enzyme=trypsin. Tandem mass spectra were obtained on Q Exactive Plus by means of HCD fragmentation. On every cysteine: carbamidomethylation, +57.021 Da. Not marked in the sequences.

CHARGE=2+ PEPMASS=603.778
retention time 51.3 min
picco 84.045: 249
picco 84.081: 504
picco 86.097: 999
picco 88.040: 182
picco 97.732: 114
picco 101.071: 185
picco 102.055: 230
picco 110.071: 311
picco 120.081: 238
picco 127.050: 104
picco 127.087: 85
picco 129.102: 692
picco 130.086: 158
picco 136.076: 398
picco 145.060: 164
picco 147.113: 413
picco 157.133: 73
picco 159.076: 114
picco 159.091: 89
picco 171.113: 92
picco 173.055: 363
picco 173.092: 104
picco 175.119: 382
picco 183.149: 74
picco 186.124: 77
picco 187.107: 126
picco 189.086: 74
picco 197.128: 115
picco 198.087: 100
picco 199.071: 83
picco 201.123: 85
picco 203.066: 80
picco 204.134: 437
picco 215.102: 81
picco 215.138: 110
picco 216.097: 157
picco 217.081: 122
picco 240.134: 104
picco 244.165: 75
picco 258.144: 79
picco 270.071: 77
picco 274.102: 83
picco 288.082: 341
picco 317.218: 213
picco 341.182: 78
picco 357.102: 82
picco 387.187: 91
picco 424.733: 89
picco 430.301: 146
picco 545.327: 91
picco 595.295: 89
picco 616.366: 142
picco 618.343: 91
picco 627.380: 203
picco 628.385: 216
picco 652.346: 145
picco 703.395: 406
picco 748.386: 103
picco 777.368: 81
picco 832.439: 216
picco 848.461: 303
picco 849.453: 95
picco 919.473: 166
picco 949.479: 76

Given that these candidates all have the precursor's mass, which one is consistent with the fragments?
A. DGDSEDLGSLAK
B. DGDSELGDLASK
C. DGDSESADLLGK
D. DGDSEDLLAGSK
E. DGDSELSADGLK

The peptide is DGDSESADLLGK (C). b and y ions matched to peaks: 6 for A, 6 for B, 11 for C, 6 for D and 7 for E.

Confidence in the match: 0.99
Matched peaks: 84.045 (immonium E-H2O), 84.081 (immonium K-NH3), 86.097 (immonium L/I), 88.040 (a1), 102.055 (immonium E), 129.102 (y1-H2O), 130.086 (y1-NH3), 145.060 (a2), 147.113 (y1), 173.055 (b2), 186.124 (y2-H2O), 187.107 (y2-NH3), 204.134 (y2), 270.071 (b3-H2O), 274.102 (internal SAD), 288.082 (b3), 317.218 (y3), 357.102 (b4-H2O), 387.187 (internal SADL), 430.301 (y4), 545.327 (y5), 616.366 (y6), 703.395 (y7), 832.439 (y8), 919.473 (y9)